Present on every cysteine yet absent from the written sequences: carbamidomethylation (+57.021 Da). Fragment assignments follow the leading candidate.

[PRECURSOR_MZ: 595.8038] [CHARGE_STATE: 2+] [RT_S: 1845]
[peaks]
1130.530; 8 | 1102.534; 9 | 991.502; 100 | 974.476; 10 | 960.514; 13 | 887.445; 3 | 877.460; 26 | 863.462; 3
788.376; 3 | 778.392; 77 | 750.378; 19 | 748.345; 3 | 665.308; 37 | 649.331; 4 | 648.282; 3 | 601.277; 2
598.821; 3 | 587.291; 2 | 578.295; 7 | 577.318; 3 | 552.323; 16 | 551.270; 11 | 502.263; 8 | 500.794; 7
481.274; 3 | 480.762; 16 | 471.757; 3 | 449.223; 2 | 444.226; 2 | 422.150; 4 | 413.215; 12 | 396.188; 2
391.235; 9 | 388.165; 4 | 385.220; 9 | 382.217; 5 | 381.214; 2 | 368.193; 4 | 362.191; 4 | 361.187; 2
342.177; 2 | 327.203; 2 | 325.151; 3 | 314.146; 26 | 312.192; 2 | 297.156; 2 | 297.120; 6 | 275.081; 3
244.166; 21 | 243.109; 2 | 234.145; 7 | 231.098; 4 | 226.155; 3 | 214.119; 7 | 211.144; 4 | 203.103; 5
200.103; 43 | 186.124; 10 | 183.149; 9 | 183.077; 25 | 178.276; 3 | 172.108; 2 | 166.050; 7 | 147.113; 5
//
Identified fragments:
147.113 y1
244.166 y2
391.235 y3
551.270 y4
665.308 y5
778.392 y6
877.460 y7
991.502 y8
200.103 b2
314.146 b3
413.215 b4
226.155 y2-H2O
648.282 y5-NH3
974.476 y8-NH3
1102.534 y9-NH3
183.077 b2-NH3
297.120 b3-NH3
396.188 b4-NH3
172.108 a2
385.220 a4
587.291 prec-NH3(2+)
186.124 int NV-CO
214.119 int NV
243.109 int QN
275.081 int NC
327.203 int NVI
342.177 int QNV
388.165 int INC
422.150 int NCF
Rank 1: AQNVINCFPK
Confidence in the match: 0.99
Mods: only the fixed ones | Chemical formula: C52H83N15O15S | Calculated monoisotopic mass: 1189.5914 Da | Precursor error: +1.4 ppm | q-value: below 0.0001 | Precursor neutral mass: 1189.593 Da

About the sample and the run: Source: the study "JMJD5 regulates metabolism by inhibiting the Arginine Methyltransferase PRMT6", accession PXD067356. Species in the dataset: Homo sapiens and Mus musculus. Conditions of this sample: genotype: JMJD5 wild type. Proteolysis was carried out with trypsin. Spectra were recorded on Orbitrap Fusion Lumos using HCD fragmentation.